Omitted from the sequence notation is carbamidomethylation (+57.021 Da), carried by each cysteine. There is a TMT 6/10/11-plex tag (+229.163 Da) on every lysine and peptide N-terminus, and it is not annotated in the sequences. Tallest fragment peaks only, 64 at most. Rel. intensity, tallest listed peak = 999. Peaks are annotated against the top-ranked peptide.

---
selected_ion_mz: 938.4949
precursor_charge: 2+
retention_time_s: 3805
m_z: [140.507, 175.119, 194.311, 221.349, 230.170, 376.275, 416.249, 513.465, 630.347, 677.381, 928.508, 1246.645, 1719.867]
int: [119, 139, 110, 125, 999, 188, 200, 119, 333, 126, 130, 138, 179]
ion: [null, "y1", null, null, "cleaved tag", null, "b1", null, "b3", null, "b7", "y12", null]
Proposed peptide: WVDLGGAYIGPTQNR, probability 0.90
Precursor error: -4.8 ppm; Intensity explained: 67%; Backbone bonds with an ion: 4 of 14; Organism: Danio rerio; Measured neutral mass: 1874.975 Da; Order not shown by the fragments: V2-D3, L4-A7, Y8-N14

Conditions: This one is from Danio rerio. Conditions of this sample: material: testis; time: 21 days exposure. The proteins were cleaved with trypsin. Data were collected on Q Exactive.